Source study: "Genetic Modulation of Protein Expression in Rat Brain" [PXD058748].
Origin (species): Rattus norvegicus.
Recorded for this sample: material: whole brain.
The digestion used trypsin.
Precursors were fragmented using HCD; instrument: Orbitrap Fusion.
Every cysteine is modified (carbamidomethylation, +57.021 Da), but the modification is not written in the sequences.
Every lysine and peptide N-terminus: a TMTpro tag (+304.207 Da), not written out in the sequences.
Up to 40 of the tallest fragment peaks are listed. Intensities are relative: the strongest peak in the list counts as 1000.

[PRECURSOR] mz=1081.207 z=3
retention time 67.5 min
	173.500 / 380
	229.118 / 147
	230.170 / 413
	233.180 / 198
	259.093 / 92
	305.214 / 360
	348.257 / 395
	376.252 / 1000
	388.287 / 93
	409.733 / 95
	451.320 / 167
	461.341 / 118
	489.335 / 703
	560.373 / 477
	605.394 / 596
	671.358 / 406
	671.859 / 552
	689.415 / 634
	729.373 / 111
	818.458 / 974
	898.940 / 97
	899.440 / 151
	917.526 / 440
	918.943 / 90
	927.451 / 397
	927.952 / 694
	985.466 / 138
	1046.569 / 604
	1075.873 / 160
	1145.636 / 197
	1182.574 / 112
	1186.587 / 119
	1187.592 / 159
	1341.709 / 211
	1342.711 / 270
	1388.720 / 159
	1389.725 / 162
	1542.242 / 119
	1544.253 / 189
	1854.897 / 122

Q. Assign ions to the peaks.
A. {"internal EV": 229.118, "internal EE": 259.093, "intact tag": 305.214, "a1": 348.257, "b1": 376.252, "y1": 451.320, "a2": 461.341, "b2": 489.335, "b3": 560.373, "y3": 605.394, "y9++": 671.358, "y9++ isotope": 671.859, "b4": 689.415, "b5": 818.458, "y13++": 898.940, "y13++ isotope": 899.440, "b6": 917.526, "y14-NH3++": 918.943, "y14++": 927.451, "y14++ isotope": 927.952, "b7": 1046.569, "b8": 1145.636, "y9": 1341.709, "y9 isotope": 1342.711, "b10": 1388.720, "b10 isotope": 1389.725}

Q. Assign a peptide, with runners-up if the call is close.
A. ALAEEVEVQDGPNEDGNMFMRPGK, 99%

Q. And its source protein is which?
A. Cytochrome c-1 (Cyc1, D3ZFQ8), residues 148 to 171.

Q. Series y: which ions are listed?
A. y1, y3, y9, y13 and y14.

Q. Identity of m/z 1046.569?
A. Identity of m/z 1046.569: b7 - the first 7 residues (ALAEEVE), charge 1+.

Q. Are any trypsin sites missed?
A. Missed sites: 0.